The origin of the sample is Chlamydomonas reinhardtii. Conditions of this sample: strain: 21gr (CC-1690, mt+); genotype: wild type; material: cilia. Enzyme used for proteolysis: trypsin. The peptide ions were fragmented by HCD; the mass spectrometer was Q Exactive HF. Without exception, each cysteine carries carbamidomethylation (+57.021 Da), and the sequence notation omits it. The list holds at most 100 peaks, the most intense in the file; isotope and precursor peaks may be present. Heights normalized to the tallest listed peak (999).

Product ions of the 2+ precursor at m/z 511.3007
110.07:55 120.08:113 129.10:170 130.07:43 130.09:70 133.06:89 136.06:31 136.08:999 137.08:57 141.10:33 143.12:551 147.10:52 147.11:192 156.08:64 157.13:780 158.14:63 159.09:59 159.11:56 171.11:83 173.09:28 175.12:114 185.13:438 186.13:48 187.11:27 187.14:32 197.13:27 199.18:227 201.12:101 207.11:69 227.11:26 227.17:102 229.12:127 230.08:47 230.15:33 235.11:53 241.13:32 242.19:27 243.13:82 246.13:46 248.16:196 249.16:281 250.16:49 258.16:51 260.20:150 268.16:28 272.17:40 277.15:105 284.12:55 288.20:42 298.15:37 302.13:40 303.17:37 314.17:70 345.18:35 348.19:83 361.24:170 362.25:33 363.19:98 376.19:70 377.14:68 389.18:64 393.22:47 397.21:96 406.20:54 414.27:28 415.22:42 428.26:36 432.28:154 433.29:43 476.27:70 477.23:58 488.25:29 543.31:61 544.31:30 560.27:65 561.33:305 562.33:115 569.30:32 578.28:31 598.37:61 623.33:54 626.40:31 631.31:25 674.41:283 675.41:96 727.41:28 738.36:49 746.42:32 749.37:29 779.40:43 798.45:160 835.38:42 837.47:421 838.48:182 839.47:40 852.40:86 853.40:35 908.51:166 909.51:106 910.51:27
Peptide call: LAYLEATLK
Confidence: 99%
Modified residues: none | Formula: C48H80N10O14 | Matched intensity: 61% | Cleavages seen: 8 of 8 | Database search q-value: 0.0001 | Measured neutral mass: 1020.587 Da
Assigned peaks: y1 +K = 147.11 | y2 +L = 260.20 | y3 +T = 361.24 | y4 +A = 432.28 | y5 +E = 561.33 | y6 +L = 674.41 | y7 +Y = 837.47 | y8 +A = 908.51 | b2 +LA = 185.13 | b3 +Y = 348.19 | y1-H2O = 129.10 | y1-NH3 = 130.09 | y2-H2O = 242.19 | y4-H2O = 414.27 | y5-H2O = 543.31 | a2 = 157.13 | int(AT) = 173.09 | int(AY-CO) = 207.11 | int(AY) = 235.11 | int(LE) = 243.13 | int(YL-CO) = 249.16 | int(YL) = 277.15 | int(EAT-H2O) = 284.12 | int(EAT) = 302.13 | int(LEA) = 314.17 | int(YLE) = 406.20 | int(LEAT) = 415.22 | int(AYLE) = 477.23 | imm. Y = 136.08 | imm. Y isotope = 137.08 | a2 isotope = 158.14 | b2 isotope = 186.13 | int(YL-CO) isotope = 250.16 | y3 isotope = 362.25 | y4 isotope = 433.29 | y5-H2O isotope = 544.31 | y5 isotope = 562.33 | y6 isotope = 675.41 | y7 isotope = 838.48 | y8 isotope = 909.51 | y8 2nd isotope = 910.51
Likely also present: GLNDFLDTK (2+, m/z 511.76): b2 = 171.11 | y2 = 248.16 | y3 = 363.19 | y4 = 476.27 | y6 = 738.36 | y7 = 852.40